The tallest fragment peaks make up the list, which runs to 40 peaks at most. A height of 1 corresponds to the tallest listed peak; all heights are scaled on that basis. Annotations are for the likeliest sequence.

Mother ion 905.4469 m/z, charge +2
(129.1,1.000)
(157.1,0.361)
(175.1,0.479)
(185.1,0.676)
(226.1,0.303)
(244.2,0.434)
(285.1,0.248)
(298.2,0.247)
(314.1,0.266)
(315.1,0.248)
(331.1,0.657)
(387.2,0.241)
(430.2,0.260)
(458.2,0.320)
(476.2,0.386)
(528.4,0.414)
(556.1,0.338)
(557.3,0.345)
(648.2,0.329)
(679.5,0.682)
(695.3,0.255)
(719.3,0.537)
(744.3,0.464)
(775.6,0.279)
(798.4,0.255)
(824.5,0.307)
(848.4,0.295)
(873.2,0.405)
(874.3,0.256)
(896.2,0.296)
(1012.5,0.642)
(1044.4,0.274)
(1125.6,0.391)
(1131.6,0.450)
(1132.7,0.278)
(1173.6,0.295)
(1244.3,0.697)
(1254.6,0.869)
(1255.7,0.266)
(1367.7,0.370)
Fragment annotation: y10 (1254.6); y8 (1012.5); y1 (175.1); b2 (244.2); a5 (528.4); y9 (1125.6); y11 (1367.7); y1-18 (157.1); y6 (824.5); b2-18 (226.1); prec-18(2+) (896.2); y10 13C (1255.7); b7 (798.4); y5 (695.3)
Interpretation: KDQAIEITSEEVYER
How sure: 98%
Molecular formula: C77H124N20O30
Calculated mass: 1808.8792 Da
Precursor error: +0.0 ppm
Share of listed intensity explained: 35%
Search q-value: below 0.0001
Taxon: Mycolicibacterium smegmatis
Precursor neutral mass: 1808.879 Da
Order not fixed by the main ion series: K1-D2, Q3-A4, T8-S9, E11-E14

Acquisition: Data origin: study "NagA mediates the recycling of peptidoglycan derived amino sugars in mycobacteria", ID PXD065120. This one is from Mycolicibacterium smegmatis. Experimental condition: material: whole cells; medium: Middlebrook 7H9; time: mid-exponential phase (OD600 0.8); genotype: nagA deletion mutant. Proteins were proteolysed with trypsin. MS/MS acquired on Orbitrap Fusion. MS2 resolution: low (0.5 m/z tolerance).